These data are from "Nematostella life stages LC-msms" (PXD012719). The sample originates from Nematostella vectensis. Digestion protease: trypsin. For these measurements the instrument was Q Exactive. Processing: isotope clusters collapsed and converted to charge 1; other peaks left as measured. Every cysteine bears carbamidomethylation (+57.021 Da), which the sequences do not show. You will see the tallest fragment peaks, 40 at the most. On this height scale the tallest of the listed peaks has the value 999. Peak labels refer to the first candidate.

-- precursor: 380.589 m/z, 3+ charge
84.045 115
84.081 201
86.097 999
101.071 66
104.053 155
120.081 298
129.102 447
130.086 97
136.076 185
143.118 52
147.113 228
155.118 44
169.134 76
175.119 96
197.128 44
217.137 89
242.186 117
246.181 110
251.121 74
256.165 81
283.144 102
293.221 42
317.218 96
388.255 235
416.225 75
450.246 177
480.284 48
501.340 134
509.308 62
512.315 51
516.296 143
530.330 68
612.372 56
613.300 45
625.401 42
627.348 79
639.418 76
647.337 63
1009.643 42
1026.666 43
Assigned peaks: 147.113 -> y(1) +K | 246.181 -> y(2) +V | 317.218 -> y(3) +A | 388.255 -> y(4) +A | 501.340 -> y(5) +I | 1026.666 -> y(10) | 242.186 -> b(2) +LK | 639.418 -> b(6) | 129.102 -> y(1)-H2O | 130.086 -> y(1)-NH3 | 612.372 -> y(6)-NH3 | 1009.643 -> y(10)-NH3 | 256.165 -> internal-IAA | 84.045 -> imm(Q-NH3) | 84.081 -> imm(K-NH3) | 86.097 -> imm(L/I) | 101.071 -> imm(Q)
Best match: LKVGLQIAAVK
Est. probability: 99%
Chemical formula: C53H98N14O13
Matched intensity: 60%
Order not fixed by the main ion series: V3-Q6